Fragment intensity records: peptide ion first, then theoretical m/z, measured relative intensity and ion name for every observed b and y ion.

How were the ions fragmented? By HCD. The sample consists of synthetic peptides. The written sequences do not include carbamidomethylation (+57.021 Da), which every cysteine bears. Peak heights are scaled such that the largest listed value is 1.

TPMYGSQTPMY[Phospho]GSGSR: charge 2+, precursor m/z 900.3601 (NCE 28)
175.12 <0.030> "y1";
199.11 <0.150> "b2";
319.17 <0.030> "y3";
330.15 <0.210> "b3";
406.20 <0.020> "y4";
463.23 <0.120> "y5";
493.21 <0.180> "b4";
550.23 <0.080> "b5";
637.27 <0.030> "b6";
706.26 <0.040> "y6";
735.79 <0.040> "y13++";
765.32 <0.140> "b7";
801.31 <0.050> "y14++";
849.84 <0.240> "y15++";
866.37 <0.130> "b8";
934.35 <1.000> "y8";
1035.40 <0.410> "y9";
1250.49 <0.180> "y11";
1307.51 <0.500> "y12";
1470.57 <0.240> "y13";
1601.61 <0.080> "y14"

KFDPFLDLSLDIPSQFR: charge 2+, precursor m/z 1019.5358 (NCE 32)
175.12 <0.130> "y1";
276.17 <0.090> "b2";
322.19 <0.040> "y2";
391.20 <0.790> "b3";
450.25 <0.030> "y3";
488.25 <0.030> "b4";
537.28 <0.040> "y4";
634.33 <0.790> "y5";
635.32 <0.310> "b5";
747.41 <1.000> "y6";
748.40 <0.510> "b6";
824.44 <0.060> "y14++";
862.44 <0.270> "y7";
863.43 <0.290> "b7";
975.53 <0.200> "y8";
976.51 <0.160> "b8";
1062.56 <0.480> "y9";
1063.55 <0.280> "b9";
1175.64 <0.410> "y10";
1176.63 <0.280> "b10";
1290.67 <0.470> "y11";
1291.66 <0.450> "b11";
1403.75 <0.190> "y12";
1404.74 <0.210> "b12";
1550.82 <0.070> "y13";
1647.87 <0.490> "y14";
1762.90 <0.060> "y15";
1909.97 <0.020> "y16"

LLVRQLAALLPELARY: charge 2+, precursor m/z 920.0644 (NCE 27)
227.18 <0.070> "b2";
338.18 <0.090> "y2";
409.22 <0.090> "y3";
482.34 <0.340> "b4";
522.30 <0.590> "y4";
748.40 <0.430> "y6";
757.45 <0.080> "y13++";
829.53 <1.000> "b15++";
861.48 <0.230> "y7";
865.56 <0.120> "b8";
974.57 <0.100> "y8";
978.65 <0.210> "b9";
1045.60 <0.190> "y9";
1091.73 <0.570> "b10";
1116.64 <0.160> "y10";
1229.73 <0.090> "y11";
1317.83 <0.340> "b12";
1357.78 <0.210> "y12"